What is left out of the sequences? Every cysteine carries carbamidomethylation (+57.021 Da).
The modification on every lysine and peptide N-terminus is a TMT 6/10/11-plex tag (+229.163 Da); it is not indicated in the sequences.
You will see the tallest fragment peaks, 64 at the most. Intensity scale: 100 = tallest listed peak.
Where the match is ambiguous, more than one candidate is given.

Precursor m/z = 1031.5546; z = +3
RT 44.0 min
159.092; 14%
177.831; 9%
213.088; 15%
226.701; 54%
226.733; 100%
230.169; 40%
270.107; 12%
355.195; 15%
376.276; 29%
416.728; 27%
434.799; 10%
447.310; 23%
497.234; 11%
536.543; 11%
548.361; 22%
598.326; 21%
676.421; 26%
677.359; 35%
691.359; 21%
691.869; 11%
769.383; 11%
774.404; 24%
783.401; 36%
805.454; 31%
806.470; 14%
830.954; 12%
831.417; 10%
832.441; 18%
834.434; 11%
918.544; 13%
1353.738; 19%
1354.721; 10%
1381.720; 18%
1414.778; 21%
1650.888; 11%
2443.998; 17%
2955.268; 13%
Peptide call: SFRPDLYSWPSLPDGINIEQTAK
Match probability: 0.90
Molecular formula: C136[13C]8H220N32[15N]2O41; Theoretical neutral mass: 3091.6384 Da; Error: +1.1 ppm; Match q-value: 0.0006; Measured neutral mass: 3091.642 Da
Fragment matches:
159.092; 14% [imm(W)]
177.831; 9% [?]
213.088; 15% [int PD]
226.701; 54% [?]
226.733; 100% [?]
230.169; 40% [whole tag]
270.107; 12% [int PDG]
355.195; 15% [?]
376.276; 29% [y1]
416.728; 27% [b5 2+]
434.799; 10% [?]
447.310; 23% [y2]
497.234; 11% [int PDGIN]
536.543; 11% [?]
548.361; 22% [y3]
598.326; 21% [b8 2+]
676.421; 26% [y4]
677.359; 35% [?]
691.359; 21% [b9 2+]
691.869; 11% [b9 2+ isotope]
769.383; 11% [?]
774.404; 24% [b11-H2O 2+]
783.401; 36% [b11 2+]
805.454; 31% [y5]
806.470; 14% [y5 isotope]
830.954; 12% [?]
831.417; 10% [b12-NH3 2+]
832.441; 18% [b5]
834.434; 11% [?]
918.544; 13% [y6]
1353.738; 19% [?]
1354.721; 10% [?]
1381.720; 18% [b9]
1414.778; 21% [y11]
1650.888; 11% [?]
2443.998; 17% [?]
2955.268; 13% [?]

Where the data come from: Sample organism: Arabidopsis thaliana. Conditions of this sample: material: whole seedlings. Digestion was done with trypsin. Instrument and fragmentation method: Q Exactive, HCD.